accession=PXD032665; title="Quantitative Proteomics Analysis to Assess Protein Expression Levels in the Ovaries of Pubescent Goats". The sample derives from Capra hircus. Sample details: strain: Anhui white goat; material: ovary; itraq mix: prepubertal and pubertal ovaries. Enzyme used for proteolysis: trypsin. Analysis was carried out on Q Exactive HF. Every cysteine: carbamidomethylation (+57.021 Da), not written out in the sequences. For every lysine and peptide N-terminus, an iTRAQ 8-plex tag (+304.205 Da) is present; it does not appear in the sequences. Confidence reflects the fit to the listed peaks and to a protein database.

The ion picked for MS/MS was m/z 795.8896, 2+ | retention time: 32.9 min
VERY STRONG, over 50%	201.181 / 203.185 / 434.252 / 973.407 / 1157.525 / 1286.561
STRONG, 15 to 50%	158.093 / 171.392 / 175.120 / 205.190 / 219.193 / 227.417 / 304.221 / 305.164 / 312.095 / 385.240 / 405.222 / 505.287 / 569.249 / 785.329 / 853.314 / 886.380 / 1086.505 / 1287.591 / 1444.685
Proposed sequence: EALSTSESCFR, 99%
Molecular formula: C59[13C]7H107N18[15N]O24S | Theoretical neutral mass: 1589.7662 Da | Precursor error: -1.0 ppm | Intensity explained: 48% | Bond coverage: 7 of 10 | Precursor neutral mass: 1589.765 Da
Peak assignments: 175.120: y1, 569.249: y4, 785.329: y6, 886.380: y7, 973.407: y8, 1086.505: y9, 1157.525: y10, 434.252: b1, 505.287: b2, 158.093: y1-NH3, 305.164: y2-NH3